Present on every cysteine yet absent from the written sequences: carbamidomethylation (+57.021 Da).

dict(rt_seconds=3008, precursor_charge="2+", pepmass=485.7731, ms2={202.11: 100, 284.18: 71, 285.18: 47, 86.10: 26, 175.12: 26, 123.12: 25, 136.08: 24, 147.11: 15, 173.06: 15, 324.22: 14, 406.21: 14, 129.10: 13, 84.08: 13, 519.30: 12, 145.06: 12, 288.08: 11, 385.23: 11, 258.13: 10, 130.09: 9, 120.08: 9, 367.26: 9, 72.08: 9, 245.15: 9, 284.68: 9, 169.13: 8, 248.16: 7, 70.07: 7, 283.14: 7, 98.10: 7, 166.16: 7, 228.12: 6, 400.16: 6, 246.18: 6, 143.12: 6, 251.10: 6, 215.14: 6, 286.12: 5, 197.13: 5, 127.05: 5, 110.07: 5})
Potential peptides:
1. [+26.0157]-VCNPIITK | 0.50
Neutral mass: 969.532 Da
Explained peaks: immonium L/I (86.10), y_1 (147.11), y_1-H2O (129.10), immonium K-NH3 (84.08), a_2 (258.13), y_1-NH3 (130.09), immonium V (72.08), y_2 (248.16), immonium P (70.07), a_1 (98.10), b_3 (400.16), b_2 (286.12)

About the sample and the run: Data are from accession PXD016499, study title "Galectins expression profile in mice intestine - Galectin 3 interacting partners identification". This sample is of Mus musculus origin. Experimental condition: strain: C57BL/6; material: jejunum enterocytes. The proteins underwent trypsin digestion. Which fragmentation method? HCD.